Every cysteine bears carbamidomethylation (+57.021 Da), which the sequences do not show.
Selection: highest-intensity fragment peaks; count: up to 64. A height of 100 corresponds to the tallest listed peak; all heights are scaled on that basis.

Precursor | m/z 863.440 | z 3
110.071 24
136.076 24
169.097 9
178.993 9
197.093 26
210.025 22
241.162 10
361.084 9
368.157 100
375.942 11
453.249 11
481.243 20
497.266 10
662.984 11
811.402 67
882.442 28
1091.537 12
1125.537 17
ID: VN[Ammonia-loss]GNLPTQANVSTALGSVAPPANAADR [doubtful]; alternatively VNGN[Ammonia-loss]LPTQANVSTALGSVAPPANAADR [doubtful]
Too few site-determining ions to place the modification firmly.
Peak annotations, taking the likeliest candidate:
110.071 24 unknown
136.076 24 unknown
169.097 9 a2
178.993 9 unknown
197.093 26 b2
210.025 22 unknown
241.162 10 unknown
361.084 9 unknown
368.157 100 b4
375.942 11 unknown
453.249 11 a5
481.243 20 b5
497.266 10 unknown
662.984 11 unknown
811.402 67 y8
882.442 28 y9
1091.537 12 b11
1125.537 17 unknown

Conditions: Digestion of the proteins employed trypsin. Source instrument: Orbitrap Fusion. Note that fragments of known charge are reported as if singly charged.